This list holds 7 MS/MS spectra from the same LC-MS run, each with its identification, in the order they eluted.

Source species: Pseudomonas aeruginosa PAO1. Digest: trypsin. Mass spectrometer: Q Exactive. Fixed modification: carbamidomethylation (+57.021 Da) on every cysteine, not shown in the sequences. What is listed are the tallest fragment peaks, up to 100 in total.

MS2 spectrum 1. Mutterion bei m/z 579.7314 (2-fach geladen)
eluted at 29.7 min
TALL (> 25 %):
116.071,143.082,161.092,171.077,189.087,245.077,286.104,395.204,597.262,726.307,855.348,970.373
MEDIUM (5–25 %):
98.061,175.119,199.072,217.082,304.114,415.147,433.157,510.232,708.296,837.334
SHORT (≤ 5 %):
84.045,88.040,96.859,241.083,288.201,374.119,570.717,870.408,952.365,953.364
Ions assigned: y1 175.119, y3 395.204, y4 510.232, y5 597.262, y6 726.307, y7 855.348, y8 970.373, b2 189.087, b3 304.114, b4 433.157, y6-H2O 708.296, y7-H2O 837.334, y8-H2O 952.365, b2-H2O 171.077, b3-H2O 286.104, b4-H2O 415.147, a2 161.092, internal TD-H2O 199.072, internal TD 217.082, internal DE 245.077, internal DEE 374.119, immonium E-H2O 84.045, immonium D 88.040, y8-H2O+i 953.364
Proposed sequence: STDEESDGYR
Match probability: 0.99
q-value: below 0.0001
Residues whose order the peaks leave open: S1-T2, G8-Y9

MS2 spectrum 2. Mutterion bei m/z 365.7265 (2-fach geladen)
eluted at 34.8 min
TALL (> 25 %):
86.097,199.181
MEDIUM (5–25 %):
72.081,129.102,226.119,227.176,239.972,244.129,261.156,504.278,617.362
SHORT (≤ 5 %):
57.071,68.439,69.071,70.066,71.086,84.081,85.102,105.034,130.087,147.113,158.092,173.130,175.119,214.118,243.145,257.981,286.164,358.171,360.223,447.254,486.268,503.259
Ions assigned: y1 147.113, y2 261.156, y3 360.223, y4 447.254, y5 504.278, y6 617.362, b2 227.176, y1-H2O 129.102, y1-NH3 130.087, y2-H2O 243.145, y2-NH3 244.129, y5-H2O 486.268, a2 199.181, internal VN 214.118, internal GSVN 358.171, immonium V 72.081, immonium K-NH3 84.081, immonium L/I 86.097
Proposed sequence: ILGSVNK
Match probability: 0.99
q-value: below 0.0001
Residues whose order the peaks leave open: none

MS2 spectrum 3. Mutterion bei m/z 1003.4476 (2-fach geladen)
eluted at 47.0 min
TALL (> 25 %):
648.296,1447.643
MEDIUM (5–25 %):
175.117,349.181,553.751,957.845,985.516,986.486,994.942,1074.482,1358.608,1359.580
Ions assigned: y1 175.117, y3 349.181, y6 648.296, y10 1074.482, y13 1447.643, b14 1358.608, precursor-NH3(2+) 994.942
Proposed sequence: ASGGASQPEFTSTHPSDSSR
Match probability: 0.90
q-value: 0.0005
Residues whose order the peaks leave open: A1-Q7, P8-F10, T11-H14, P15-D17

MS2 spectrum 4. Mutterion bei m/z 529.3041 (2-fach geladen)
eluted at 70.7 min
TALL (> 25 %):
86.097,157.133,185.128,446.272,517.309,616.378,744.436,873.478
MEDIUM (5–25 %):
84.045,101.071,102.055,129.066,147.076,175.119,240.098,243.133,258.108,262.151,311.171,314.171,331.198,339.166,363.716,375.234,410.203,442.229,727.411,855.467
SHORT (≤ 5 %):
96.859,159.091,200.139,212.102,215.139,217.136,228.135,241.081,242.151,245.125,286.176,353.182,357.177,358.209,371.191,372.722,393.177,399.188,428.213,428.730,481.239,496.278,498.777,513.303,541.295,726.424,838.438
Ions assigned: y1 175.119, y2 262.151, y3 375.234, y4 446.272, y5 517.309, y6 616.378, y7 744.436, y7(2+) 372.722, y8 873.478, b2 185.128, b3 314.171, b4 442.229, b5 541.295, y2-NH3 245.125, y3-NH3 358.209, y7-H2O 726.424, y7-NH3 727.411, y7-H2O(2+) 363.716, y8-H2O 855.467, y8-NH3(2+) 428.730, a2 157.133, a3 286.176, a5 513.303, internal QV-CO 200.139, internal LE-CO 215.139, internal QV 228.135, internal EQ-H2O 240.098, internal VAA 242.151, internal LE 243.133, internal EQ 258.108, internal EQV-H2O 339.166, internal LEQ-H2O 353.182, internal EQV 357.177, internal LEQ 371.191, internal EQVA 428.213, immonium E-H2O 84.045, immonium L/I 86.097, immonium Q 101.071, immonium E 102.055
Proposed sequence: ALEQVAALSR
Match probability: 0.99
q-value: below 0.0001
Residues whose order the peaks leave open: A1-L2

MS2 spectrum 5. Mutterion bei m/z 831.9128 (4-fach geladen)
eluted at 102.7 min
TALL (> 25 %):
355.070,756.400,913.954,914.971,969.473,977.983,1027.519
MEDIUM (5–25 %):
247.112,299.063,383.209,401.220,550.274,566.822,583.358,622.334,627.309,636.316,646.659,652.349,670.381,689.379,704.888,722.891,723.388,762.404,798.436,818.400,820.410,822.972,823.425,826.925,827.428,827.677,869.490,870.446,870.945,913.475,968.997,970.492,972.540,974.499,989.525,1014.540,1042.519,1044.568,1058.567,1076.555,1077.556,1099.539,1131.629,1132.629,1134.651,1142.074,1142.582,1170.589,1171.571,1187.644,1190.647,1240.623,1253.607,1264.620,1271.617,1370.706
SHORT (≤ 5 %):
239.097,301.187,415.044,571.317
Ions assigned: y6 756.400, y7 869.490, y12(2+) 704.888, y13(2+) 762.404, y14(2+) 826.925, y15(2+) 870.446, y16(2+) 913.954, y17(2+) 977.983, y18(2+) 1027.519, y21(2+) 1142.074, b5 571.317, b6 670.381, b7 798.436, b8 913.475, b9 1042.519, b10 1099.539, b10(2+) 550.274, b11 1170.589, b12 1271.617, b12(2+) 636.316, b13 1370.706, y14-NH3(2+) 818.400, y17-H2O(2+) 968.997, y17-NH3(2+) 969.473, b12-H2O 1253.607, b12-H2O(2+) 627.309, a11 1142.582, precursor-H2O(4+) 827.428, precursor-NH3(4+) 827.677, y15(2+)+i 870.945
Proposed sequence: ALEKEVQDEGATVQSSEDRAPNTLTTHLER
Match probability: 0.99
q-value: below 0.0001
Residues whose order the peaks leave open: A1-E5, R19-T23, T25-R30

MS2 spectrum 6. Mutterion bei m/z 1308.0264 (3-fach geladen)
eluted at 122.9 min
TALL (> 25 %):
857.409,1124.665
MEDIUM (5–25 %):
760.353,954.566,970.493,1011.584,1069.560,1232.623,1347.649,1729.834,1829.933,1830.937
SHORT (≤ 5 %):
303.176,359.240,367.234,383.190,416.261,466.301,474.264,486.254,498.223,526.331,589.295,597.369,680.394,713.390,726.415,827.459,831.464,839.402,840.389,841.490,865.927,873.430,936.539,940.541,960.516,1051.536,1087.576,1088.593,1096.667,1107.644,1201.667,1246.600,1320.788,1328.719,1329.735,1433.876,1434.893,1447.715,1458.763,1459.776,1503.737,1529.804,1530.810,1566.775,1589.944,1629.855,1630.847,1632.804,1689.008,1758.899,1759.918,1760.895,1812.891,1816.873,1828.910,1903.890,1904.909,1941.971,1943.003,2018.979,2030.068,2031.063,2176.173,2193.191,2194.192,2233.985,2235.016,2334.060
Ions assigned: y3 359.240, y4 474.264, y5 589.295, y7 760.353, y8 857.409, y9 970.493, y10 1069.560, y11 1232.623, y12 1347.649, y14 1503.737, y15 1632.804, y16 1729.834, y17 1816.873, y18 1903.890, y21 2233.985, y35(2+) 1812.891, b7 713.390, b8 841.490, b9 954.566, b10 1011.584, b11 1124.665, b13 1320.788, b14 1433.876, b16 1589.944, b17 1689.008, b22 2193.191, y8-H2O 839.402, y8-NH3 840.389, y10-H2O 1051.536, y28-NH3(2+) 1447.715, b9-H2O 936.539, b11-NH3 1107.644, b22-NH3 2176.173, b22-NH3(2+) 1088.593, b24-NH3(2+) 1201.667, a11 1096.667, internal GIPV 367.234, internal PEGV 383.190, internal PVIGV 466.301, y18+i 1904.909, b22+i 2194.192
Proposed sequence: IAITEANKLGIPVIGVVDTNSSPEGVDYVIPGNDDAIR
Match probability: 0.99
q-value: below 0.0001
Residues whose order the peaks leave open: I1-I3, T4-N7, P12-V13, G15-V16, D18-N20, G25-V26, G32-N33, A36-R38
Probably mixed in: NANDGISLAQTAEGALQQSTNILQR (2+), giving y2 303.176, y3 416.261, y7 831.464, y9 1087.576, y12 1328.719, y15 1629.855

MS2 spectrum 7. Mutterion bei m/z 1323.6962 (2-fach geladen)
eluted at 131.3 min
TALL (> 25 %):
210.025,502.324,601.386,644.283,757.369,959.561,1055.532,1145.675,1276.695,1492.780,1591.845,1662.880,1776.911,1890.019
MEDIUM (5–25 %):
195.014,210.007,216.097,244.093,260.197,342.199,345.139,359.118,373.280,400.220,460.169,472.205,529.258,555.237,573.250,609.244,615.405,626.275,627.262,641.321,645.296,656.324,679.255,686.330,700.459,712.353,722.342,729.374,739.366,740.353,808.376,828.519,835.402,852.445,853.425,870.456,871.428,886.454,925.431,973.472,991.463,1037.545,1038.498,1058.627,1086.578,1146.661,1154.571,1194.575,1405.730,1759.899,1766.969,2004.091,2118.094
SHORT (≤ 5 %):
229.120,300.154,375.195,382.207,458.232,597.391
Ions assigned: y2 260.197, y3 373.280, y4 502.324, y5 601.386, y6 700.459, y7 828.519, y8 959.561, y9 1058.627, y10 1145.675, y11 1276.695, y12 1405.730, y13 1492.780, y14 1591.845, y15 1662.880, y16 1776.911, y17 1890.019, y19 2118.094, b4 400.220, b5 529.258, b6 644.283, b7 757.369, b8 870.456, b10 1055.532, y16-NH3 1759.899, b4-H2O 382.207, b6-H2O 626.275, b6-NH3 627.262, b7-H2O 739.366, b7-NH3 740.353, b8-H2O 852.445, b8-NH3 853.425, b10-H2O 1037.545, b10-NH3 1038.498, a7 729.374, internal TN 216.097, internal DI 229.120, internal NE 244.093, internal DII 342.199, internal TNE 345.139, internal NED 359.118, internal TNED 460.169, internal NEDI 472.205
Proposed sequence: ALTNEDIINAVSEMSVMQVVELIK
Match probability: 0.99
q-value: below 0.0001
Residues whose order the peaks leave open: A1-N4, I23-K24